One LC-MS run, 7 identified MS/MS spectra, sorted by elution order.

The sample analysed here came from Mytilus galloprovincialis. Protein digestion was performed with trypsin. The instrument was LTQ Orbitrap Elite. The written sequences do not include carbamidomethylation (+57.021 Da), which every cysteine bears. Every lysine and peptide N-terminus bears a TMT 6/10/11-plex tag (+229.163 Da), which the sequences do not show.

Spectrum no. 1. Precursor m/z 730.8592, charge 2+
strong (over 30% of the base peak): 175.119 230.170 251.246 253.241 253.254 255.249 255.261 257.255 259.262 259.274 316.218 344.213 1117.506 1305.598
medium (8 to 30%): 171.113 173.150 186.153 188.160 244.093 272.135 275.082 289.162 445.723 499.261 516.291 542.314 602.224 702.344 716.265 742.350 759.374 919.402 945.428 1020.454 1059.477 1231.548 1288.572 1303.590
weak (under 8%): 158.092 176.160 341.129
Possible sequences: {"NPTCNENINR": "almost certain"}
Mods: only the fixed ones
Elemental formula: C55[13C]4H98N19[15N]O21S
Precursor error: -0.1 ppm
Peak assignments:
158.09 → y1-NH3
175.12 → y1
230.17 → tag ion
272.14 → y2-NH3
289.16 → y2
316.22 → a1
344.21 → b1
499.26 → y4-NH3
516.29 → y4
542.31 → b3
602.22 → internal-PTCNE
702.34 → b4
716.27 → internal-PTCNEN
742.35 → y6-NH3
759.37 → y6
919.40 → y7
945.43 → b6
1020.45 → y8
1059.48 → b7
1117.51 → y9

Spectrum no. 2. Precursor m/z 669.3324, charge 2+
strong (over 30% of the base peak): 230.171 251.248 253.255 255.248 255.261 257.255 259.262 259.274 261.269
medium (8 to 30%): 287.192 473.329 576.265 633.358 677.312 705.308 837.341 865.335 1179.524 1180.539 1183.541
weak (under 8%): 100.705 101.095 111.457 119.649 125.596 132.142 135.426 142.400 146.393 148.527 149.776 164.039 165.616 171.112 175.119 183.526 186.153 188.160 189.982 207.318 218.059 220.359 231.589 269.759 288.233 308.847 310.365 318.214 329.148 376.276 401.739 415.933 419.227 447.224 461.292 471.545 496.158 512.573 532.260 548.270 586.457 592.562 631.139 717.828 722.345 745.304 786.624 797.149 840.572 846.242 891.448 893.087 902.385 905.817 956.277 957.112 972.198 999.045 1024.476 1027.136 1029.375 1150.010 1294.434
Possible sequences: {"GCEECPK": "highly likely"}
Mods: only the fixed ones
Elemental formula: C49[13C]8H94N12[15N]2O18S2
Precursor error: -1.4 ppm
Peak assignments:
230.17 → tag ion
287.19 → b1
376.28 → y1
419.23 → a2
447.22 → b2
473.33 → y2
548.27 → a3
576.27 → b3
633.36 → y3
677.31 → a4
705.31 → b4
837.34 → a5
865.34 → b5
891.45 → y5

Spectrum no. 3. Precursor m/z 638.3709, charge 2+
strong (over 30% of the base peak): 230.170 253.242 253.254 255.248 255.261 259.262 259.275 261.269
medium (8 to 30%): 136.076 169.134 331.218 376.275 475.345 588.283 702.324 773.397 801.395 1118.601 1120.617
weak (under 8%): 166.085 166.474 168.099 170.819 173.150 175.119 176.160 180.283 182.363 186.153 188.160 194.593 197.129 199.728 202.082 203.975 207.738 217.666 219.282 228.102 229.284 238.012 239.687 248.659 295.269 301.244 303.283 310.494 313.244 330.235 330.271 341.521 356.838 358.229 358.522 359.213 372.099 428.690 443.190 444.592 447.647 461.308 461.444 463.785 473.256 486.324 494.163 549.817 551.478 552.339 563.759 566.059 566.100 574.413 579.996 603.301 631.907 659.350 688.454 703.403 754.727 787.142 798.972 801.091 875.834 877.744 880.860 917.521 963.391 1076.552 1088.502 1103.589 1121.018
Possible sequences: {"ENDNVVK": "highly likely"}
Mods: only the fixed ones
Elemental formula: C49[13C]8H96N12[15N]2O18
Precursor error: +2.8 ppm
Peak assignments:
230.17 → tag ion
331.22 → a1
359.21 → b1
376.28 → y1
473.26 → b2
475.35 → y2
574.41 → y3
588.28 → b3
688.45 → y4
702.32 → b4
773.40 → a5
801.40 → b5
917.52 → y6

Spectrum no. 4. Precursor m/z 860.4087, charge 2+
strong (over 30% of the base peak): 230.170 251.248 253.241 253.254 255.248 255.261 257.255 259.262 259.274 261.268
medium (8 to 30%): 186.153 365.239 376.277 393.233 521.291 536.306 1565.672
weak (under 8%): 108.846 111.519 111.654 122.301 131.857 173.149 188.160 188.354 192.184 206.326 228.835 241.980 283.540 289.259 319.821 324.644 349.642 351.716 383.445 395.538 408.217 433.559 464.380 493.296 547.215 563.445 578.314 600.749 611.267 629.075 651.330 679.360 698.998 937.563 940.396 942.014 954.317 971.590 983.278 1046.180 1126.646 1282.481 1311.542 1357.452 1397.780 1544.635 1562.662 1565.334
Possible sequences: {"YQGTTCEDCK": "highly likely"}
Mods: only the fixed ones
Elemental formula: C65[13C]8H116N16[15N]2O25S2
Precursor error: +1.1 ppm
Peak assignments:
230.17 → tag ion
365.24 → a1
376.28 → y1
393.23 → b1
493.30 → a2
521.29 → b2
536.31 → y2
578.31 → b3
651.33 → y3
679.36 → b4
940.40 → y5

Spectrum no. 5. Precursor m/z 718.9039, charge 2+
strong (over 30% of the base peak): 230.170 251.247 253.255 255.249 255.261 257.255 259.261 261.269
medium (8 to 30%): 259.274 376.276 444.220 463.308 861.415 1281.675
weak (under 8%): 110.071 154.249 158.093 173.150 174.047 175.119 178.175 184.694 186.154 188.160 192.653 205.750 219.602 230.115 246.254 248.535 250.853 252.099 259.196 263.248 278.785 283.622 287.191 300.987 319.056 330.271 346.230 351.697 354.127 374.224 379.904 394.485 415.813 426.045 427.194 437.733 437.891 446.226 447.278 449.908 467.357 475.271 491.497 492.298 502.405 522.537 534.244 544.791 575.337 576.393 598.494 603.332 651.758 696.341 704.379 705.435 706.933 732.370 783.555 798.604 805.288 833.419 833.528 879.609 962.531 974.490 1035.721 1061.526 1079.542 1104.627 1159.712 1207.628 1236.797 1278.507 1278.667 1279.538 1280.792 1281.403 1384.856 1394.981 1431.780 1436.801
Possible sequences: {"GSTQEEISK": "highly likely"}
Mods: only the fixed ones
Elemental formula: C55[13C]8H107N13[15N]2O22
Precursor error: +0.6 ppm
Peak assignments:
230.17 → tag ion
259.20 → a1
287.19 → b1
346.23 → a2
374.22 → b2
376.28 → y1
447.28 → a3
463.31 → y2
475.27 → b3
575.34 → a4
576.39 → y3
603.33 → b4
704.38 → a5
705.44 → y4
732.37 → b5
833.42 → a6
861.42 → b6
962.53 → y6
974.49 → b7
1061.53 → b8
1436.80 → p

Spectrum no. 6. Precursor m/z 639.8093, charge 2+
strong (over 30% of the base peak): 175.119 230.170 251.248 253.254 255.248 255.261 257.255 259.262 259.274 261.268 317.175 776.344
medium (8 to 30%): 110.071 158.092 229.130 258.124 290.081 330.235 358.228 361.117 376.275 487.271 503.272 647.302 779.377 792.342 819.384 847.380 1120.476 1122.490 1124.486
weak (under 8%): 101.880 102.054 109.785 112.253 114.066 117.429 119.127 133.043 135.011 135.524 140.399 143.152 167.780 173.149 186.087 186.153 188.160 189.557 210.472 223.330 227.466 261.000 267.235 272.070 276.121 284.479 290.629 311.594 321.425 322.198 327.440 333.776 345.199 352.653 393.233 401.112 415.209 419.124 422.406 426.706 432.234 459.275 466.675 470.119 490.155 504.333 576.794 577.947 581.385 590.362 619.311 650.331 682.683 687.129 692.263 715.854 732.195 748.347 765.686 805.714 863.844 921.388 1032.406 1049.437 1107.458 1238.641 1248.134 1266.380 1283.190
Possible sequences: {"QECEAWAR": "almost certain"}
Mods: only the fixed ones
Elemental formula: C51[13C]4H84N15[15N]O17S
Precursor error: +1.2 ppm
Peak assignments:
102.05 → imm. E
133.04 → imm. C(cam)
158.09 → y1-NH3
175.12 → y1
229.13 → y2-NH3
230.17 → tag ion
330.24 → a1
358.23 → b1
415.21 → y3-NH3
432.23 → y3
459.28 → a2
487.27 → b2
503.27 → y4
619.31 → a3
647.30 → b3
748.35 → a4
776.34 → b4
792.34 → y6
819.38 → a5
847.38 → b5
921.39 → y7

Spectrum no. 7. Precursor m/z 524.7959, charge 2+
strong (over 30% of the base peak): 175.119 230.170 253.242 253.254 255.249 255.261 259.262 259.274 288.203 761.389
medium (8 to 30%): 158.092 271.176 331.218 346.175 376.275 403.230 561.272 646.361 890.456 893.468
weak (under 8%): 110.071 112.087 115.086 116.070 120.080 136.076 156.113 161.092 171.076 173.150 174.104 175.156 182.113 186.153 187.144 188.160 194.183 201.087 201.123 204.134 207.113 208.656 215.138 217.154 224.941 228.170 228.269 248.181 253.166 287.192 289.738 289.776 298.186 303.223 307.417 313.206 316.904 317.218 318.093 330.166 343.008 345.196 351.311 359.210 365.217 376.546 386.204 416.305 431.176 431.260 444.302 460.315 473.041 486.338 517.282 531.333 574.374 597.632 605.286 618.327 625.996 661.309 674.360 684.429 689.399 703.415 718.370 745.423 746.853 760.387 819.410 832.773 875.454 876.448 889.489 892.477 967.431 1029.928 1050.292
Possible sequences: {"TISDDIR": "almost certain"}
Mods: only the fixed ones
Elemental formula: C41[13C]4H78N11[15N]O16
Precursor error: +0.9 ppm
Peak assignments:
112.09 → imm. R-NH3
158.09 → y1-NH3
175.12 → y1
230.17 → tag ion
271.18 → y2-NH3
288.20 → y2
303.22 → a1
318.09 → internal-SDD
331.22 → b1
386.20 → y3-NH3
403.23 → y3
416.31 → a2
431.18 → internal-ISDD
444.30 → b2
531.33 → b3
605.29 → y5
646.36 → b4
718.37 → y6
761.39 → b5